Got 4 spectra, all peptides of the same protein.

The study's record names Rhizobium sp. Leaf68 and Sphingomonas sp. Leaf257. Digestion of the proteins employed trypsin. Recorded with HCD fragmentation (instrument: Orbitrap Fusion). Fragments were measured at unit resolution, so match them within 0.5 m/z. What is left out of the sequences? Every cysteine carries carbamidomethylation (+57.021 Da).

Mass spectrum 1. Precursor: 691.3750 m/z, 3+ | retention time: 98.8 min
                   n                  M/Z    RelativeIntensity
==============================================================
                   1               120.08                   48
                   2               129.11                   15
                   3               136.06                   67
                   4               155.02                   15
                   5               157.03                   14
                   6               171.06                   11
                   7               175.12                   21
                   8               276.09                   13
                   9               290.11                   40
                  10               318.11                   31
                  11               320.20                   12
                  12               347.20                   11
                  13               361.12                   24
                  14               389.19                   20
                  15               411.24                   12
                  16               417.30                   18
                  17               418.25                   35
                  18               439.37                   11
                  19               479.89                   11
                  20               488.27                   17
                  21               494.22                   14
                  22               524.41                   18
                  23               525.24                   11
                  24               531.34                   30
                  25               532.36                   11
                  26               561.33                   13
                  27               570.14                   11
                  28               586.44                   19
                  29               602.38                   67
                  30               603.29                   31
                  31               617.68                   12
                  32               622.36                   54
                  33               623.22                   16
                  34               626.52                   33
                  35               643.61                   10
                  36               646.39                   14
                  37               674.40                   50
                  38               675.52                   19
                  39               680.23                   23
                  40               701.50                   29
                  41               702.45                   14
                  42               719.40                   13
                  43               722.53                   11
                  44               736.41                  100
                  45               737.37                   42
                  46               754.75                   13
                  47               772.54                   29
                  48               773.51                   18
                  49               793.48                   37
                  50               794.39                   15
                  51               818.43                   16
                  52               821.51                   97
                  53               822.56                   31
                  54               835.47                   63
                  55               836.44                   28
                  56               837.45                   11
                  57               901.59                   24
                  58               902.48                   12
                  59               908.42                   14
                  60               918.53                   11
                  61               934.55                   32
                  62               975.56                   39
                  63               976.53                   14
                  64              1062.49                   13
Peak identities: 736.41: y7, 821.51: b7, 136.06: Imm-Y, 835.47: y8, 622.36: y6, 674.40: b6, 120.08: Imm-F, 737.37: y7 iso1, 975.56: b9, 418.25: y8^2+, 626.52: y12^2+, 934.55: y9, 822.56: b7 iso1, 836.44: y8 iso1, 175.12: y1, 675.52: b6 iso1, 488.27: b9^2+, 818.43: y8-NH3, 623.22: y6 iso1, 129.11: a1, 494.22: y4, 976.53: b9 iso1, 646.39: a6, 561.33: b5, 754.75: b14^2+, 719.40: y7-NH3, 411.24: b7^2+, 918.53: b8, 570.14: b10^2+
Suggested sequence: RFSGLLFPGYVVNGAATFR
Confidence: 0.99
Next best: none

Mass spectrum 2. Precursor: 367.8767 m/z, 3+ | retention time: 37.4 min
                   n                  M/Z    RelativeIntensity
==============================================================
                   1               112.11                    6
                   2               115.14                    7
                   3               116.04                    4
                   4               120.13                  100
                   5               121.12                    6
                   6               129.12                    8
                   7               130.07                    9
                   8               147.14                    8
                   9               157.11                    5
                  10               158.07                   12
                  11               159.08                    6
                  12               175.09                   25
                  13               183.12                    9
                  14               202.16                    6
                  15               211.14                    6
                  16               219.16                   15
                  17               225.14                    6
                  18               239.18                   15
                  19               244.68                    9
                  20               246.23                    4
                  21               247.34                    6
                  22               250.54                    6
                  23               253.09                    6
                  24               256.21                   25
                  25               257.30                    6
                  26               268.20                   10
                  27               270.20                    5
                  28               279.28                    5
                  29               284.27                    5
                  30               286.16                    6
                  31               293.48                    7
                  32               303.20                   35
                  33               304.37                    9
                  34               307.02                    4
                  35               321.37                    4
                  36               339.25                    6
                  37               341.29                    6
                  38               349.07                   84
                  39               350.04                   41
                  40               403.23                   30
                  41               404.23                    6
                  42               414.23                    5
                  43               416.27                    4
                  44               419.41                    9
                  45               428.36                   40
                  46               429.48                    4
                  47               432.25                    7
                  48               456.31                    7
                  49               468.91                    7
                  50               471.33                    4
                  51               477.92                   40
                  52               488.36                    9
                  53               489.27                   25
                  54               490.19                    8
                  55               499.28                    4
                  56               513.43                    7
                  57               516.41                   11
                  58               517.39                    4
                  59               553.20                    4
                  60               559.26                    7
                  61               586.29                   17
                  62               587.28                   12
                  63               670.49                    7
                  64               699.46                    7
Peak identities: 120.13: Imm-F, 477.92: y9^2+, 428.36: y8^2+, 303.20: y3, 403.23: b3, 175.09: y1, 489.27: y5, 586.29: y6, 219.16: a2, 158.07: y1-NH3, 516.41: b4, 419.41: y8-H2O^2+, 488.36: a4, 490.19: y5 iso1, 432.25: y4, 699.46: y7, 670.49: b6, 404.23: b3 iso1, 157.11: y1-H2O, 414.23: y4-H2O, 246.23: y2, 517.39: b4 iso1, 499.28: b4-NH3
Suggested sequence: FVRLPGEGAR
Confidence: 0.99
Next best: none

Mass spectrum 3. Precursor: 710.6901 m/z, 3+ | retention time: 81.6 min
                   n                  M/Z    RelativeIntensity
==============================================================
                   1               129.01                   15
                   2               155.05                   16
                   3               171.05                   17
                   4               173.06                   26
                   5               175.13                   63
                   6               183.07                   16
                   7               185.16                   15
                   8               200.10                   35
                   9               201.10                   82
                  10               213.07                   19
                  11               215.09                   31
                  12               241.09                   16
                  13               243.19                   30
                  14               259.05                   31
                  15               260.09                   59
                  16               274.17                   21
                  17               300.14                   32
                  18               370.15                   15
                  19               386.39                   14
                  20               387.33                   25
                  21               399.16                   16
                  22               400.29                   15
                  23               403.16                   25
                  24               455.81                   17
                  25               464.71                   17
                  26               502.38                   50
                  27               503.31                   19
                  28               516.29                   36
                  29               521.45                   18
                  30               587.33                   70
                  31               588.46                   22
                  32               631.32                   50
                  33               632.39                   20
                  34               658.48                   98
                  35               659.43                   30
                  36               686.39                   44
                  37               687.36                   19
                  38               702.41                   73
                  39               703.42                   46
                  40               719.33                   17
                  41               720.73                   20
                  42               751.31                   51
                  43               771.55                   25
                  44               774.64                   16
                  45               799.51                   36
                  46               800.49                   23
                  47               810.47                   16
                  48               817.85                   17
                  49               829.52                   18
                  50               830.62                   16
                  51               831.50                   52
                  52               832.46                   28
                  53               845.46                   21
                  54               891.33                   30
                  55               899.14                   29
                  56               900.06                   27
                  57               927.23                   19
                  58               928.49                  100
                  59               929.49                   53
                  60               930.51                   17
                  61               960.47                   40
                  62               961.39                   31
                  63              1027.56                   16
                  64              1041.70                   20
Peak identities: 928.49: b8, 702.41: y6, 175.13: y1, 929.49: b8 iso1, 831.50: y7, 502.38: y4, 631.32: y5, 686.39: b6, 960.47: y8, 799.51: b7, 961.39: y8 iso1, 832.46: y7 iso1, 387.33: y3, 771.55: y13-H2O^2+ or a7, 800.49: b7 iso1, 274.17: y2, 632.39: y5 iso1, 1041.70: b9, 503.31: y4 iso1, 687.36: b6 iso1, 213.07: b2, 521.45: b9^2+, 464.71: b8^2+, 185.16: a2 or b3^2+
Suggested sequence: VLRDSDIEIEEEAEDLVR
Confidence: 0.99
Next best: none

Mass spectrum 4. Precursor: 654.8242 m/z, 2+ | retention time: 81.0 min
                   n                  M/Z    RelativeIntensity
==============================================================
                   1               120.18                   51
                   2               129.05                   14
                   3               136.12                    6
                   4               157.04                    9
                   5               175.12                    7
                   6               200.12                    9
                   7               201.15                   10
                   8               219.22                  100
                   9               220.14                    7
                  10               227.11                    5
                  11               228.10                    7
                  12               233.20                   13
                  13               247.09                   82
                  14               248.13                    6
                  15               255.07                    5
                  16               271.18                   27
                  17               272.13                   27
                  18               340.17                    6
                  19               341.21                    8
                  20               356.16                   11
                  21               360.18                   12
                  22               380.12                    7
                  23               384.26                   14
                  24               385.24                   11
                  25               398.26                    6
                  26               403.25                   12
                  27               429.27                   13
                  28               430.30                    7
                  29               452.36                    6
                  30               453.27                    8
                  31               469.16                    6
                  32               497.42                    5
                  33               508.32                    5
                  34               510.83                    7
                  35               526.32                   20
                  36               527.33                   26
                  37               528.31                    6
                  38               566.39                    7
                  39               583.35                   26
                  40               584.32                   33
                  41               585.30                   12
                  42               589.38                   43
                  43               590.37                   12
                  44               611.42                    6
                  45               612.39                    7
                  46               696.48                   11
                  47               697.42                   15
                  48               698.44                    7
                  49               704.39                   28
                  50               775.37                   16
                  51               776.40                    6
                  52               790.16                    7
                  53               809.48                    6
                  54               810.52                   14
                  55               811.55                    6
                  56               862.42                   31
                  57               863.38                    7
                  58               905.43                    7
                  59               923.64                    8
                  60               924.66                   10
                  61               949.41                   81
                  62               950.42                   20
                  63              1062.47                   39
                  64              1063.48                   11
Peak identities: 219.22: a2, 247.09: b2, 949.41: y8, 120.18: Imm-F, 589.38: y4, 1062.47: y9, 862.42: y7, 704.39: y5, 272.13: y2, 950.42: y8 iso1, 775.37: y6, 429.27: b4-H2O, 590.37: y4 iso1, 360.18: b3, 403.25: y3, 1063.48: y9 iso1, 157.04: y1-H2O, 175.12: y1, 863.38: y7 iso1, 776.40: y6 iso1, 255.07: y2-NH3
Suggested sequence: VFISSADWMPR
Confidence: 0.99
Next best: none

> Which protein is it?
Polyphosphate kinase (ppk, A0ABU5LLJ1, Sphingomonas sanguinis).

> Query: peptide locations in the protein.
FVRLPGEGAR (203-212), RFSGLLFPGYVVNGAATFR (222-240), VLRDSDIEIEEEAEDLVR (241-258), VFISSADWMPR (622-632).

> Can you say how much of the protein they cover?
Coverage by residue: 58 of 722 (8%).